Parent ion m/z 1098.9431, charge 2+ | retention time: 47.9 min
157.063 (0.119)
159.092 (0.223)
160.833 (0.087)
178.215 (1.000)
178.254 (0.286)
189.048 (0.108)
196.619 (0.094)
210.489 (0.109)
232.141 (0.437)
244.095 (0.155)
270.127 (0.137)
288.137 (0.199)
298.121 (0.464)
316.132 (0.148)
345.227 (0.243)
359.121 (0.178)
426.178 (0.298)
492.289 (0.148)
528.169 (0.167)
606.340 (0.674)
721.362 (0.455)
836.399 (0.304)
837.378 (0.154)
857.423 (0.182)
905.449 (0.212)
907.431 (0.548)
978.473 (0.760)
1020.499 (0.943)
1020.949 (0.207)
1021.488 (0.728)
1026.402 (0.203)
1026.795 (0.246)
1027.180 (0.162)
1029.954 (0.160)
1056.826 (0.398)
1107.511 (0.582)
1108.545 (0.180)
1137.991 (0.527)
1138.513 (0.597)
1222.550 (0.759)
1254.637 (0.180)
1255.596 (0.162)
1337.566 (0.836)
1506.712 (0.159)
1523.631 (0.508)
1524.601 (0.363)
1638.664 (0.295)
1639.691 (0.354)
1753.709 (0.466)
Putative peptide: EWQDDWDDEAADDNFIGR
Conf.: 99%
Mods: none; Elemental formula: C94H125N25O37; Monoisotopic mass: 2195.8668 Da; Share of listed intensity explained: 51%; Bond coverage: 15 of 17; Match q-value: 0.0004; From protein: Uncharacterized protein (I4F81_009772, A0ACC3CAY9); Location: 72-89
Fragment ions: 159.092 (immonium W), 232.141 (y2), 244.095 (internal QD), 288.137 (a2), 298.121 (b2-H2O), 316.132 (b2), 345.227 (y3), 359.121 (internal QDD), 426.178 (b3-H2O), 492.289 (y4), 606.340 (y5), 721.362 (y6), 836.399 (y7), 907.431 (y8), 978.473 (y9), 1107.511 (y10), 1222.550 (y11), 1337.566 (y12), 1523.631 (y13), 1638.664 (y14), 1753.709 (y15)

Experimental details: This one is from Pyropia haitanensis. Conditions of this sample: material: thalli; treatment: desiccation to 5% relative water content. Proteolytic enzyme: trypsin. Run on Orbitrap Fusion Lumos, fragmented with HCD.